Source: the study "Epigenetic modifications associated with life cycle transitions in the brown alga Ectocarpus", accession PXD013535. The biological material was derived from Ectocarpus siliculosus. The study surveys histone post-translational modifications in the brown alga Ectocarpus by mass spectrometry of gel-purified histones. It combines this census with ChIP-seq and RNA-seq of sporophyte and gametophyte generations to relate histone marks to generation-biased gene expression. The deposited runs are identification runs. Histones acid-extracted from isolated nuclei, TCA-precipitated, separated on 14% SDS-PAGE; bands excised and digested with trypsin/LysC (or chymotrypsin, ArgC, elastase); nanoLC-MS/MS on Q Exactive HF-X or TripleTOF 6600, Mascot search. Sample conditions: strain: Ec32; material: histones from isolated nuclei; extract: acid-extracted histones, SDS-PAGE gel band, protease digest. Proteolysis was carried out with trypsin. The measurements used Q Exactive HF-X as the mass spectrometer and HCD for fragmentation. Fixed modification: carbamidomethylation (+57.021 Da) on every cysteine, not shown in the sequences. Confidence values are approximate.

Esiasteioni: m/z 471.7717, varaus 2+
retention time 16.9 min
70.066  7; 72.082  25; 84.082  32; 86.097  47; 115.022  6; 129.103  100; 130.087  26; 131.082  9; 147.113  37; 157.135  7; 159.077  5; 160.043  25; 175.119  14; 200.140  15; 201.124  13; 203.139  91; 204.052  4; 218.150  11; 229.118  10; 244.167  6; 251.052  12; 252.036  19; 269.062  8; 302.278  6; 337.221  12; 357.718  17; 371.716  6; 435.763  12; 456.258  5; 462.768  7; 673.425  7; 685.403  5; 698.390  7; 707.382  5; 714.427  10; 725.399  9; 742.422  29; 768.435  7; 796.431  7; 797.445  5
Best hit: VEARPATAK
Estimated probability: 99%
Precursor error: -0.6 ppm
Matched intensity: 50%
Bonds covered: 4 of 8
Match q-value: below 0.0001
Peaks accounted for: immonium P 70.066, immonium V 72.082, immonium K-NH3 84.082, y(1)-H2O+ 129.103, y(1)-NH3+ 130.087, y(1)+ 147.113, y(2)-H2O+ 200.140, a(2)+ 201.124, y(2)+ 218.150, b(2)+ 229.118, y(7)++ 357.718, b(4)+ 456.258, prec-H2O++ 462.768, b(7)-H2O+ 707.382, y(7)+ 714.427, b(7)+ 725.399, a(8)+ 768.435, b(8)+ 796.431